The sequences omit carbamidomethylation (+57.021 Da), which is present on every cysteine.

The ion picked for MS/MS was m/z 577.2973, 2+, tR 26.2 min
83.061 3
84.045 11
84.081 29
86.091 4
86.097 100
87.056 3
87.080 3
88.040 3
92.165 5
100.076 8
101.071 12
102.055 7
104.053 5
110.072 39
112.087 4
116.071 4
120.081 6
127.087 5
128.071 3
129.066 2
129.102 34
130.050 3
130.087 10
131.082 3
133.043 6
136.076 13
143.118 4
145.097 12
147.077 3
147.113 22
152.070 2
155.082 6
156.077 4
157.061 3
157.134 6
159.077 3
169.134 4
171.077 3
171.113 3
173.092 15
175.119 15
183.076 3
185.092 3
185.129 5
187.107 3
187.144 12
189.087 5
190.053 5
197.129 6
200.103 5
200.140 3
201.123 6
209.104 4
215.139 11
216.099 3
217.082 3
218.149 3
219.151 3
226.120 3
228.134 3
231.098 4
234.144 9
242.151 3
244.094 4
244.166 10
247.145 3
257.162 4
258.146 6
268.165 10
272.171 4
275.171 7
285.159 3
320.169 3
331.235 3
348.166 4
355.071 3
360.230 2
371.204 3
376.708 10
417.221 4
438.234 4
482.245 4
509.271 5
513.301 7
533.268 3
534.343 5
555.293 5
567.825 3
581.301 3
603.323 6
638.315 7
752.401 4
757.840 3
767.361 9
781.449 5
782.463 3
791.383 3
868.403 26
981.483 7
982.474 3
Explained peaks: 147.113 y1 +K, 275.171 y2 +Q, 438.234 y3 +Y, 509.271 y4 +A, 638.315 y5 +E, 767.361 y6 +E, 868.403 y7 +T, 981.483 y8 +I, 173.092 b2 +AT, 129.102 y1-H2O, 130.087 y1-NH3, 257.162 y2-H2O, 258.146 y2-NH3, 482.245 y8-H2O++, 155.082 b2-H2O, 268.165 b3-H2O, 145.097 a2, 84.045 imm(E-H2O), 84.081 imm(K-NH3), 86.097 imm(L/I), 101.071 imm(Q), 102.055 imm(E), 136.076 imm(Y)
Peptide candidates: {"ATITEEAYQK": "confident, 99%"}
Calculated mass: 1152.5663 Da
Share of listed intensity explained: 49%
Bonds covered: 8 of 9
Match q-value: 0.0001
Source protein: 3',5'-cyclic-AMP phosphodiesterase 4D (Pde4d, Q01063)
Position in protein: 205-214
Taxon: Mus musculus
Precursor neutral mass: 1152.580 Da

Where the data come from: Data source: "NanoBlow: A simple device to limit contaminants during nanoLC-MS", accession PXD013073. The sample is from Mus musculus. Recorded for this sample: material: brain tryptic digest; dose: 100 ng peptide injected. Proteins were cut into peptides with trypsin. The instrument in this experiment was Q Exactive; ions were fragmented by HCD.